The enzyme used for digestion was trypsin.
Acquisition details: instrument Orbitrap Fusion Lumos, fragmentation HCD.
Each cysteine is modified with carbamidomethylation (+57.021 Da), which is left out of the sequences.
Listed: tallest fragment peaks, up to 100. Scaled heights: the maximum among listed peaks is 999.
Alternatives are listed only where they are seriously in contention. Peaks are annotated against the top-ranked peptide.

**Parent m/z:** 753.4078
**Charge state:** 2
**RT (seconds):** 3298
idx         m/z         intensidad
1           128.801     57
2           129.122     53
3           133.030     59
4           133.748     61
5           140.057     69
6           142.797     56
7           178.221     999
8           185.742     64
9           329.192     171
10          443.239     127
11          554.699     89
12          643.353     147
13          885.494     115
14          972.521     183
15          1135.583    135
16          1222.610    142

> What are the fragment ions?
329.19	y(3)
443.24	y(4)
643.35	y(6)
885.49	y(7)
972.52	y(8)
1135.58	y(9)
1222.61	y(10)

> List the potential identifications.
LGLSYSK[GG]SLNPGR 99%

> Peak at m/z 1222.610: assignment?
For m/z 1222.610, the assignment is y(10): the last 10 residues (SYSKSLNPGR), charge 1+.

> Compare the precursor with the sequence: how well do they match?
By calculation the m/z is 753.4072, which means an error of +0.8 ppm.